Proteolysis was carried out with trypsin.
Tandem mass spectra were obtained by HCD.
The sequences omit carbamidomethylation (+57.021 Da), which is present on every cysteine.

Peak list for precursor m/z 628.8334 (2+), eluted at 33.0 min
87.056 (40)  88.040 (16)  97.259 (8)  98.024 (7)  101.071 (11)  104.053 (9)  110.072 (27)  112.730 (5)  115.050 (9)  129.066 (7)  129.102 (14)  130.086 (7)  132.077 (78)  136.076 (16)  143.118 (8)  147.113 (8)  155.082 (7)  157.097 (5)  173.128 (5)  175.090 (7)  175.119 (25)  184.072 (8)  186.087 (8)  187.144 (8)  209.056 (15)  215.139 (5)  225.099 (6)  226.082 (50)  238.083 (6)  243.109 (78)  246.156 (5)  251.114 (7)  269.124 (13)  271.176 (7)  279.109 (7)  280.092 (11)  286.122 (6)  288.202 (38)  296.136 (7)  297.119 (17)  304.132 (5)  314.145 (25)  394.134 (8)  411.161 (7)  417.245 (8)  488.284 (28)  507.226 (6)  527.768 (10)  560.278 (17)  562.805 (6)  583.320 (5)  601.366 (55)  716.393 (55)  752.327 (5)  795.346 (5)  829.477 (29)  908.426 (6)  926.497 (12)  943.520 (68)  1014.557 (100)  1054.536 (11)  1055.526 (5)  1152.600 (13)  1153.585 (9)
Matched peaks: {"175.119": "y_1 +R", "288.202": "y_2 +I", "417.245": "y_3 +E", "488.284": "y_4 +A", "601.366": "y_5 +L", "716.393": "y_6 +D", "829.477": "y_7 +L", "943.520": "y_8 +N", "1014.557": "y_9 +A", "243.109": "b_2 +NQ", "314.145": "b_3 +A", "271.176": "y_2-NH3", "926.497": "y_8-NH3", "562.805": "y_10-H2O^2", "225.099": "b_2-H2O", "226.082": "b_2-NH3", "296.136": "b_3-H2O", "297.119": "b_3-NH3", "411.161": "b_4-NH3", "87.056": "a_1", "186.087": "int. AN", "88.040": "imm D", "101.071": "imm Q"}
ID: NQANLDLAEIR
Chance of being right: 99%
Mods: none
Calculated mass: 1255.6521 Da
Precursor error: +0.1 ppm
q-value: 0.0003
Precursor neutral mass: 1255.652 Da
Residues whose order the peaks leave open: N1-Q2